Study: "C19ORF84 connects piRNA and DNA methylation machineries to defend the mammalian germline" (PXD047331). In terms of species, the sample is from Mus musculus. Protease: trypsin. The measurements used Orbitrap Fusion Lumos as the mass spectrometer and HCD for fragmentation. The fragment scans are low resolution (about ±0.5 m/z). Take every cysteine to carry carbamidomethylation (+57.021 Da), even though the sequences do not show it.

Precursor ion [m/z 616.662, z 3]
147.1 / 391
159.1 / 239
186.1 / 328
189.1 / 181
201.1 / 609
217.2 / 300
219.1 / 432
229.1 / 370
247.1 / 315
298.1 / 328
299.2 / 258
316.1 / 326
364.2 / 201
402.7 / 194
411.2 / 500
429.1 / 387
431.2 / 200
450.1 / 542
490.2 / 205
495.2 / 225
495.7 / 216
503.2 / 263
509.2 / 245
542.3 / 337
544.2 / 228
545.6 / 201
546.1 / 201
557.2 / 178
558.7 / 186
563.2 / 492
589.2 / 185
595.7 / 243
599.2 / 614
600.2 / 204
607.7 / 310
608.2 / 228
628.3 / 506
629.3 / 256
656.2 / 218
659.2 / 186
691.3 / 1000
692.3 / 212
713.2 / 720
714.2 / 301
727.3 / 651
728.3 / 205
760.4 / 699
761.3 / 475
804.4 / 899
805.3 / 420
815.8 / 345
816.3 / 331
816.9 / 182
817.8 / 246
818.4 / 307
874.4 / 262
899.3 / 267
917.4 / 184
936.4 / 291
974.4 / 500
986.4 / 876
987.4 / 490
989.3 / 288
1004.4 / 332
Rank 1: RPFGVAVM[Oxidation]DVTDIINGK [confident]
Chemical formula: C81H134N22O25S | Calculated mass: 1846.9611 Da | Explained intensity: 27% | Bond coverage: 11 of 16 | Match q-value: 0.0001 | Species: Mus musculus | Order taken from the database: R1-F3, G4-V5, I14-G16
Fragment assignments:
147.1  y1
431.2  y4
544.2  y5
659.2  y6
760.4  y7
974.4  y9
201.1  b3++
557.2  b5
628.3  b6
727.3  b7
364.2  b7++
874.4  b8
989.3  b9
495.2  b9++
595.7  b11++
186.1  y2-H2O
629.3  b6 13C
728.3  b7 13C